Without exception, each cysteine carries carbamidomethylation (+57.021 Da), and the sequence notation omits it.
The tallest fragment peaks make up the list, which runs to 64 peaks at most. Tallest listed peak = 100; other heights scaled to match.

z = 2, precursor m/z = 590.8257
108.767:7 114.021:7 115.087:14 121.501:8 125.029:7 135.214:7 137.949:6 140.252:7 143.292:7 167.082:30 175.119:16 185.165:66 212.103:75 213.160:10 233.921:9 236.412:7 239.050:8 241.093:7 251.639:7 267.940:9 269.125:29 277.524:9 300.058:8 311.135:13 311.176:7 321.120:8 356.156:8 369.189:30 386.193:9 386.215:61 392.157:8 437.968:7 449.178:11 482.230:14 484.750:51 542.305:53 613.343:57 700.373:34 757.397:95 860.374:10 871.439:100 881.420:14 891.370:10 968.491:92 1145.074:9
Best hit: VLPNGSAGVPNR
Conf.: 0.99
Chemical formula: C50H85N17O16
Calculated monoisotopic mass: 1179.6360 Da
Mass error: +0.7 ppm
Intensity explained: 73%
Cleavages seen: 8 of 11
Protein: Klotho (KL, Q9UEF7)
Organism: Homo sapiens
Observed mass: 1179.637 Da
Peak identities:
mz,ion
175.12,y1
185.17,a2
212.10,int(PN)
213.16,b2
269.13,int(PNG)
356.16,int(PNGS)
369.19,y3-NH3
386.22,y3
484.75,y10++
542.31,y5
613.34,y6
700.37,y7
757.40,y8
871.44,y9
968.49,y10

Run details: Species sampled: Homo sapiens. Recorded for this sample: method: PRM, Q Exactive, gel band 75-150 kDa; material: recombinant human full-length alpha-Klotho protein (control). The digest was prepared with trypsin. How were the ions fragmented? By HCD.